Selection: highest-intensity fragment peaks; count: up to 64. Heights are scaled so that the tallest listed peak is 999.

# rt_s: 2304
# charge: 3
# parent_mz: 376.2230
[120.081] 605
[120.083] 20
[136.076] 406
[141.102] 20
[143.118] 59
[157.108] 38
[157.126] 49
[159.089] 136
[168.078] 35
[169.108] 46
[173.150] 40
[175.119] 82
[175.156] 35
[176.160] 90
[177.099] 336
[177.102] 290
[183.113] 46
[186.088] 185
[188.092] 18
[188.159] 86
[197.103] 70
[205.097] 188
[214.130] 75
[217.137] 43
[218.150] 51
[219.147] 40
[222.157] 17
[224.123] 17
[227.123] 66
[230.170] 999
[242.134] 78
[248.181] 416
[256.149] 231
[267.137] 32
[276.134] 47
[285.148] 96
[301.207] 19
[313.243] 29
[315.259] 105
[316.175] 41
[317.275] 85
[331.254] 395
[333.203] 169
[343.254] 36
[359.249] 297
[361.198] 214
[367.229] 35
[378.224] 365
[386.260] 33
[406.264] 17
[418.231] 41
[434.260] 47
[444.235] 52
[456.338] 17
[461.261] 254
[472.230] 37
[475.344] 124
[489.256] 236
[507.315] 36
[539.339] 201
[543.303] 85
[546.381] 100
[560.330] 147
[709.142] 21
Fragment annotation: 539.339 [y2 +YK[TMT6plex]]; 214.130 [b2 +RG]; 361.198 [b3 +F]; 489.256 [b4 +Q]; 359.249 [y1-NH3]; 197.103 [b2-NH3]; 472.230 [b4-NH3]; 333.203 [a3]; 461.261 [a4]; 120.081 [immonium F]; 136.076 [immonium Y]; 230.170 [tag ion]
Candidates, best first:
  RGFQVYK[TMT6plex], very likely, 90%
Mods: a TMT 6/10/11-plex tag on K7 | Elemental formula: C50[13C]4H84N13[15N]O12 | Calculated mass: 1125.6498 Da | Precursor error: -2.3 ppm | Intensity explained: 43% | Organism: Mus musculus | Order taken from the database: R1-G2, Y6-K7

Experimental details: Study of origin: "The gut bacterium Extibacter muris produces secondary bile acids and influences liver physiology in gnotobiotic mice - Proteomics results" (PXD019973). The analysed material came from Mus musculus. The sample: material: liver. Enzymatic digestion was performed using trypsin. The instrument was Q Exactive HF.